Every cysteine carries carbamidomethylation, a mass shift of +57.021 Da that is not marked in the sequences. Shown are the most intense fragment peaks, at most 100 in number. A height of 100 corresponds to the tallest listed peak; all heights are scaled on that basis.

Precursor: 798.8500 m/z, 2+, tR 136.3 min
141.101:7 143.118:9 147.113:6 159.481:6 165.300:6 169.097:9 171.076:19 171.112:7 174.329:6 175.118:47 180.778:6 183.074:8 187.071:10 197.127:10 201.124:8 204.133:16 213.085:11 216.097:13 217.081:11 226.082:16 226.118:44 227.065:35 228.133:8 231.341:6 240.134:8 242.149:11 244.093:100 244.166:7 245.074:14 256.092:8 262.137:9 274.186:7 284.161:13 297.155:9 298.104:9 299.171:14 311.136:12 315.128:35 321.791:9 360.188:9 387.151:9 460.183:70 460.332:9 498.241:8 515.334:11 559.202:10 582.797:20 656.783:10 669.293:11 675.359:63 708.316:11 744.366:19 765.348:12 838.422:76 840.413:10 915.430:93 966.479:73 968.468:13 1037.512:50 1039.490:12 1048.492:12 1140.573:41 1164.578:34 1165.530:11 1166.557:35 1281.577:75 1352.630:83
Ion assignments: 175.12: y1; 187.07: internal AD; 216.10: a2; 217.08: internal DE-CO; 226.08: b2-H2O; 227.07: b2-NH3; 242.15: internal QL; 244.09: b2; 245.07: internal DE; 274.19: y2; 298.10: b3-NH3; 315.13: b3; 387.15: internal ADEA; 515.33: y4; 559.20: b5; 675.36: y5; 838.42: y6; 966.48: y7; 1037.51: y8; 1166.56: y9; 1281.58: y10; 1352.63: y11
What it could be: {"DQADEAQYCQLVR picked at isotope +1": 0.90}
Calculated monoisotopic mass: 1594.7046 Da; Bonds covered: 10 of 12; Taxon: Homo sapiens; Measured neutral mass: 1595.685 Da (M+1 peak); Order taken from the database: D1-Q2, Q10-L11

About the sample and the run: organism=Homo sapiens. Experimental condition: strain: U2OS; material: whole cell lysate; method: SILAC (light vs heavy arginine), Q Exactive Top10 DDA. Enzyme used for proteolysis: trypsin. Peptide fragmentation: HCD.